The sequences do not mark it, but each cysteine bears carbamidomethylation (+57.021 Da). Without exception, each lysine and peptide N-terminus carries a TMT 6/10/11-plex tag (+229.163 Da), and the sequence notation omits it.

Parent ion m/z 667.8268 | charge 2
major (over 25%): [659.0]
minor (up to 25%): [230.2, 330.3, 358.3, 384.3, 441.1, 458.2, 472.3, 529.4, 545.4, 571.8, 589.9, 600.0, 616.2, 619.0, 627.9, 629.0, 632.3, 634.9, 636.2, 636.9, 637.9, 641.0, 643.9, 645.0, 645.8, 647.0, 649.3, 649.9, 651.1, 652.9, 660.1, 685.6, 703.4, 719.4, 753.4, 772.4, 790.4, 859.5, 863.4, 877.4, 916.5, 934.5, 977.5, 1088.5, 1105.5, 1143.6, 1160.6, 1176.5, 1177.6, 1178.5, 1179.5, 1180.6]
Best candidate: QNGSSSSGPER (confident, 99%)
Calculated mass: 1333.6425 Da; Precursor mass error: -2.6 ppm; Bond coverage: 7 of 10; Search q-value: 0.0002; Protein's organism: Homo sapiens; Observed mass: 1333.639 Da; Residues the ladder does not order: G3-S5, P9-E10
Fragment matches: y4 = 458.2, y6 = 632.3, y9 = 863.4, y10 = 977.5, b1 = 358.3, b2 = 472.3, b5 = 703.4, b6 = 790.4, b7 = 877.4, b8 = 934.5, b10 = 1160.6, y3-NH3 = 384.3, precursor-H2O^2+ = 659.0

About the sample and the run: The sample analysed here came from Homo sapiens. Protein cleavage by trypsin. The mass spectrometer used was Orbitrap Fusion Lumos, with CID as the fragmentation method. Low-resolution MS/MS; allow 0.5 m/z on fragment masses.